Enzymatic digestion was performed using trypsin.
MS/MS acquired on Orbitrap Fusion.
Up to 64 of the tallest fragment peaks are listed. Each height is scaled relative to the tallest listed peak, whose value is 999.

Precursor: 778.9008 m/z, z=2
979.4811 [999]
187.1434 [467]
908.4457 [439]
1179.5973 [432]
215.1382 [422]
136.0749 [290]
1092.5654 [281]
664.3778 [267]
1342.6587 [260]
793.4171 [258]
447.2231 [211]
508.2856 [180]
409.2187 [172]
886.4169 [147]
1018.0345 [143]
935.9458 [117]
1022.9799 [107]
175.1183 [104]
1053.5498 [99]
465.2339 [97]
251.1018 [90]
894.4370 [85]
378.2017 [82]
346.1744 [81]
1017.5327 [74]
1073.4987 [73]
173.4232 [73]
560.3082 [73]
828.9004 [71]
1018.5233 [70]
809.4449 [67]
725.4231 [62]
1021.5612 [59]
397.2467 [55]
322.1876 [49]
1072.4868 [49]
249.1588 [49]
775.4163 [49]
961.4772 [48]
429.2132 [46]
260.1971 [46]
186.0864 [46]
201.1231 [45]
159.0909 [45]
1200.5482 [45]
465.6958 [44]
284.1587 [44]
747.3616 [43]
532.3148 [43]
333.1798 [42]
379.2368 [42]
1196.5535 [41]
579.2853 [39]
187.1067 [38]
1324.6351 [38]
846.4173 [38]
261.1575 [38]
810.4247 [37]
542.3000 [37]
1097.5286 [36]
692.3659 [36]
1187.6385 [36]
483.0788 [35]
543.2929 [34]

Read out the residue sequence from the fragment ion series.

With a charge of 2+, the precursor at m/z 778.9008 amounts to 1555.787 Da as a neutral molecule.

Beginning at water plus a proton (19.018), read the y ions from the C-terminus:
y1 175.1183: +156.1005 = R
y2 322.1876: +147.0693 = F
y3 409.2187: +87.0311 = S
y4 508.2856: +99.0669 = V
y? 664.3778: +156.0922 = a gap that fits R, or G + V (order open)
y? 793.4171: +129.0393 = E
y? 908.4457: +115.0286 = D
y? 979.4811: +71.0354 = A
y? 1092.5654: +113.0843 = L/I
y? 1179.5973: +87.0319 = S
y? 1342.6587: +163.0614 = Y
Subtracting the last y ion from MH+: 214.14 = a gap that fits L/I + T (order open)

For the b series, read from the N-terminus and start from a proton (1.007):
b2 215.1382: +214.1309 = a gap that fits L/I + T (order open)
b3 378.2017: +163.0635 = Y
b4 465.2339: +87.0322 = S

Sequence with mass gaps: [214.1309]YSLADE[156.0922]VSFR. Each L may be isoleucine.

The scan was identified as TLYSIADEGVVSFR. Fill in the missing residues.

214.1309 Da is TL, whose residues add up to 214.132.
156.0922 Da is GV, whose residues add up to 156.090.
Peptide mass: 1555.788 Da (calculated).

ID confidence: firm, 99%
Ion assignments:
y1	175.12
y2	322.19
y3	409.22
y4	508.29
y6	664.38
y7	793.42
y8	908.45
y9	979.48
y10	1092.57
y11	1179.60
y12	1342.66
b2	215.14
b3	378.20
b4	465.23
y9-H2O	961.48
b4-H2O	447.22
b5-H2O	560.31
a2	187.14
int VS	187.11
int SI	201.12
int YS	251.10
imm. Y	136.07